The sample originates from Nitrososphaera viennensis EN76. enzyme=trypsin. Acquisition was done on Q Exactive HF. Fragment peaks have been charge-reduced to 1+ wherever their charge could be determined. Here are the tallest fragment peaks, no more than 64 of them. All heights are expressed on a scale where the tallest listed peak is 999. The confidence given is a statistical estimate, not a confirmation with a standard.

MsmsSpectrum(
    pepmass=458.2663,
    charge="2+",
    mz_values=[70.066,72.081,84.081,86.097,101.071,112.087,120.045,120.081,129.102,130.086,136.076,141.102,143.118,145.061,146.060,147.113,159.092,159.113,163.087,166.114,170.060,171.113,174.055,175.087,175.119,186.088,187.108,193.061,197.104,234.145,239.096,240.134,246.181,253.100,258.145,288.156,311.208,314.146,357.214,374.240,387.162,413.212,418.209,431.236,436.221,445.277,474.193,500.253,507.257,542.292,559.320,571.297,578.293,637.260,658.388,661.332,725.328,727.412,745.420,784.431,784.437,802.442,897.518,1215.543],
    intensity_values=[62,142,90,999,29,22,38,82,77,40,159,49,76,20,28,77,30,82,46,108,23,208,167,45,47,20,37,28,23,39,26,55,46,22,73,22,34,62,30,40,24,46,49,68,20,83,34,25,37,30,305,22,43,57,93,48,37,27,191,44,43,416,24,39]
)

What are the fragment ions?
147.113 y1, 246.181 y2, 374.240 y3, 445.277 y4, 559.320 y5, 658.388 y6, 745.420 y7, 802.442 y8, 171.113 b2, 258.145 b3, 357.214 b4, 542.292 b6, 129.102 y1-H2O, 130.086 y1-NH3, 727.412 y7-H2O, 784.431 y8-H2O, 240.134 b3-H2O, 143.118 a2, 145.061 int GS, 159.113 int SV-CO, 186.088 int NA, 187.108 int SV, 314.146 int NAQ, 413.212 int VNAQ, 72.081 V immonium, 84.081 K-NH3 immonium, 86.097 L/I immonium, 101.071 Q immonium

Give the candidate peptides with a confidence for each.
LGSVNAQVK - confident

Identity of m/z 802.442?
The signal at m/z 802.442 corresponds to y8, namely the last 8 residues (GSVNAQVK), charge 1+.

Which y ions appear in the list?
y1, y2, y3, y4, y5, y6, y7 and y8.

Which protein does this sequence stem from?
Uncharacterized protein (NVIE_016740, A0A060HS03), residues 93 to 101.

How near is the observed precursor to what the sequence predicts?
The calculated m/z comes out at 458.2665, for an error of -0.5 ppm.